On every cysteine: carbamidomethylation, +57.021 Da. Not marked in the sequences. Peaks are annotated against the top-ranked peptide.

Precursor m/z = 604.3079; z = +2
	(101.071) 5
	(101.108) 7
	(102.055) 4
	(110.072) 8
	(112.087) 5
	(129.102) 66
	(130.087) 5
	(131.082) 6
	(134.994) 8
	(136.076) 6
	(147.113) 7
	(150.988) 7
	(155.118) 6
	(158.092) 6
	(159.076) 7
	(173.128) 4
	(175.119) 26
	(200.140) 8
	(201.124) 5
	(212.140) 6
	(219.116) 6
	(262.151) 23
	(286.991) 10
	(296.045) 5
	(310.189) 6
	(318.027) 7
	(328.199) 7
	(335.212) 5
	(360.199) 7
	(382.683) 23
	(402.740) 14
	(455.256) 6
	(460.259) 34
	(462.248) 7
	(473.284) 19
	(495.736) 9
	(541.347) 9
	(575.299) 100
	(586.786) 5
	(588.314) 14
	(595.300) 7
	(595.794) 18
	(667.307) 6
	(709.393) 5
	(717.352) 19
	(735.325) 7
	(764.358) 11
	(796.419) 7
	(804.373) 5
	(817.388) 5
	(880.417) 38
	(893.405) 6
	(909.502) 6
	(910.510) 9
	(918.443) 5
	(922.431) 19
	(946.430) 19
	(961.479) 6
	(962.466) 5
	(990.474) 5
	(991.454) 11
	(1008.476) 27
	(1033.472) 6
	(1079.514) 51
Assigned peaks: 175.119 [y1] | 360.199 [y3] | 473.284 [y4] | 588.314 [y5] | 717.352 [y6] | 880.417 [y7] | 1008.476 [y8] | 1079.514 [y9] | 200.140 [b2] | 328.199 [b3] | 735.325 [b6] | 158.092 [y1-NH3] | 990.474 [y8-H2O] | 991.454 [y8-NH3] | 495.736 [y8-H2O++] | 310.189 [b3-H2O] | 101.108 [a1] | 595.300 [parent-H2O++] | 595.794 [parent-NH3++] | 101.071 [immonium Q] | 102.055 [immonium E] | 112.087 [immonium R-NH3] | 136.076 [immonium Y]
Ranking:
- KAQYEDIANR	0.99
Formula: C51H82N16O18; Monoisotopic mass: 1206.5993 Da; Mass error: +1.6 ppm; Matched intensity: 38%; Measured neutral mass: 1206.601 Da; Stretches of unproven order: A8-N9

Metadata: Sampled organism(s): Homo sapiens. Fragmented using HCD.